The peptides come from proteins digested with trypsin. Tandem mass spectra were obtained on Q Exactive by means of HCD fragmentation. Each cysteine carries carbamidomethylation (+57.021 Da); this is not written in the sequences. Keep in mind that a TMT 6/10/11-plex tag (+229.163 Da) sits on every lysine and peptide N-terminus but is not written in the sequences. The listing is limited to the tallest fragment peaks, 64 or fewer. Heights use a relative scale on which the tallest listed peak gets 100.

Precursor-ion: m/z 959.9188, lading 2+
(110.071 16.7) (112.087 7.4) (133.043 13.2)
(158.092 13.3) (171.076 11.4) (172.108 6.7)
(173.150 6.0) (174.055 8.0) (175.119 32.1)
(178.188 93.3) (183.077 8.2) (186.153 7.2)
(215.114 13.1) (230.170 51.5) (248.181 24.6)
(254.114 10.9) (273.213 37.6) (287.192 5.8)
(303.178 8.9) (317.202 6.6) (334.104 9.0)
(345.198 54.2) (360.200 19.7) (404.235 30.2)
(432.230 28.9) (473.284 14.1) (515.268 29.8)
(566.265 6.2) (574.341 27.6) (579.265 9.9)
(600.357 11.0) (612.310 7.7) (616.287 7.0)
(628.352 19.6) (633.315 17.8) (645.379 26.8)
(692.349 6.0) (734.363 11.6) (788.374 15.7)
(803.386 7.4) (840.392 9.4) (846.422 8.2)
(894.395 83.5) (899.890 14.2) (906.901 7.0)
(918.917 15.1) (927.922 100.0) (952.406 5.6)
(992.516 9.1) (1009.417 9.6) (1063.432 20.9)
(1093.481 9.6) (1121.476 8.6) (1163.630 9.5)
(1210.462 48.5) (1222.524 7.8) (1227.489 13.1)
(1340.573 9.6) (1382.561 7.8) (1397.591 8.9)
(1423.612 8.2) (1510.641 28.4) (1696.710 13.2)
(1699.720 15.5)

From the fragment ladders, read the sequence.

The precursor has m/z 959.9188 and charge 2+, which gives a neutral mass of 1917.823 Da.

y ions read from the C-terminal end; the starting point is water plus a proton (19.018):
y1 175.119: +156.101 = R
y? 303.178: +128.059 = a gap, perhaps Q, or A + G
y? 360.200: +57.022 = G
y? 473.284: +113.084 = L/I
y? 633.315: +160.031 = C(+57.02)
y? 734.363: +101.048 = T
y? 894.395: +160.032 = C(+57.02)
y? 1009.417: +115.022 = D
y? 1227.489: +218.072 = a gap, perhaps A + M(+15.99), or M + S
y? 1340.573: +113.084 = L/I
Last y ion to whole peptide (MH+): 578.26 = an unassigned stretch

b-ion series, N-terminus onward, starting at 1.007 (a proton):
b1 345.198: +344.191 = D with the terminal +229.16
b2 432.230: +87.032 = S
b3 579.265: +147.035 = M(+15.99)
b4 692.349: +113.084 = L/I

Partial sequence: DSM[Oxidation]L<gap 218.072>DCTCLG<gap 128.059>R. L is written for L/I.

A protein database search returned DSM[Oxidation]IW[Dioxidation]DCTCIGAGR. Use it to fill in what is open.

218.072 = W[Dioxidation] (calculated 218.069)
128.059 = AG (calculated 128.059)
Total: 1917.822 Da calculated, 1917.823 Da from the precursor.

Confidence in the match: fairly high
Peak assignments: 112.087 (immonium R-NH3) | 133.043 (immonium C(cam)) | 158.092 (y1-NH3) | 175.119 (y1) | 215.114 (y2-NH3) | 230.170 (intact tag) | 303.178 (y3) | 317.202 (a1) | 345.198 (b1) | 360.200 (y4) | 404.235 (a2) | 432.230 (b2) | 473.284 (y5) | 515.268 (b3-CH4SO) | 579.265 (b3) | 616.287 (y6-NH3) | 628.352 (b4-CH4SO) | 633.315 (y6) | 692.349 (b4) | 734.363 (y7) | 846.422 (b5-CH4SO) | 894.395 (y8) | 927.922 (precursor-CH4SO++) | 1009.417 (y9) | 1121.476 (b7-CH4SO) | 1210.462 (y10-NH3) | 1222.524 (b8-CH4SO) | 1227.489 (y10) | 1340.573 (y11) | 1382.561 (b9-CH4SO) | 1423.612 (y12-CH4SO) | 1510.641 (y13-CH4SO)